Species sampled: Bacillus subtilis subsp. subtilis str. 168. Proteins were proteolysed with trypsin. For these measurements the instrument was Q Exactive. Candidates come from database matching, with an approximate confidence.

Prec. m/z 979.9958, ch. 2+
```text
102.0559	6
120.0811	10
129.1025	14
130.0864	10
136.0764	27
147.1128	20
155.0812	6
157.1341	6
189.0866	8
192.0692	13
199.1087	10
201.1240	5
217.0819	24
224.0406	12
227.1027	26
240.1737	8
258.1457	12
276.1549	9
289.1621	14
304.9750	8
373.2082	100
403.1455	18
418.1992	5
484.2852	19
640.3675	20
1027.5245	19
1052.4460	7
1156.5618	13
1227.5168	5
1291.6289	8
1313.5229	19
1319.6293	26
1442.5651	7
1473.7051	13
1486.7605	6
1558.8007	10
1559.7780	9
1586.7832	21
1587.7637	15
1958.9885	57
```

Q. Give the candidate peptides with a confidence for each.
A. RVLDELWDEYPGLPEK
How sure: high, 99%

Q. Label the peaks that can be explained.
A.
* 373.2082 = y3
* 1958.9885 = prec
* 136.0764 = immonium Y
* 227.1027 = PE internal
* 1319.6293 = b10
* 1586.7832 = b13
* 640.3675 = y6
* 147.1128 = y1
* 484.2852 = b4
* 1027.5245 = b8
* 129.1025 = y1-H2O
* 1473.7051 = b12
* 1156.5618 = b9
* 258.1457 = y2-H2O
* 199.1087 = PE-CO internal
* 130.0864 = y1-NH3
* 1558.8007 = a13
* 276.1549 = y2
* 1291.6289 = a10
* 155.0812 = PG internal
* 102.0559 = immonium E

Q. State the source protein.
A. Putative ATP-binding protein YdiF (ydiF, O05519), residues 407 to 422.

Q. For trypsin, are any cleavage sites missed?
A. n = 1; after R1.

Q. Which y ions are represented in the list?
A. y1, y2, y3 and y6.

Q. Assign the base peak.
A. What appears at m/z 373.2082 is y3, namely the last 3 residues (PEK), charge 1+.